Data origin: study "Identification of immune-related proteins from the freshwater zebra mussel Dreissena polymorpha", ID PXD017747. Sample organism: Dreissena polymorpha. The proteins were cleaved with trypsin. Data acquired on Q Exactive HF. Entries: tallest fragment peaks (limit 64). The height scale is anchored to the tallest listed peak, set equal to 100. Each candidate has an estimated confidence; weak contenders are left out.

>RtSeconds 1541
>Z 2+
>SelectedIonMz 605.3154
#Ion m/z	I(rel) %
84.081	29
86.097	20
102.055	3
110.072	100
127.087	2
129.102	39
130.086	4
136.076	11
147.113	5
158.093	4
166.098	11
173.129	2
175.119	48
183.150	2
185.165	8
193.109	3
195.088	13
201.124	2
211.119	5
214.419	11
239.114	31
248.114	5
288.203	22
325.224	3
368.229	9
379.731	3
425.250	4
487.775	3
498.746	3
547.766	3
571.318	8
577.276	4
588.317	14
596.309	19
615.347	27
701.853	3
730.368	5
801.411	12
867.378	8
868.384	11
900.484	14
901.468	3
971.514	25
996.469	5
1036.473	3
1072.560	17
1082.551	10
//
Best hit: HTAVADTPEIR
Confidence: very high, 99%
Modified residues: none
Calculated mass: 1208.6149 Da
Error: +1.1 ppm
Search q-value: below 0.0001
Order not fixed by the main ion series: T7-E9
What each peak is: y1 at 175.12, y2 at 288.20, y5 at 615.35, y6 at 730.37, y7 at 801.41, y8 at 900.48, y9 at 971.51, y10 at 1072.56, b2 at 239.11, y1-NH3 at 158.09, b6-H2O at 577.28, a2 at 211.12, prec-H2O^2 at 596.31, immonium L/I at 86.10, immonium E at 102.06, immonium H at 110.07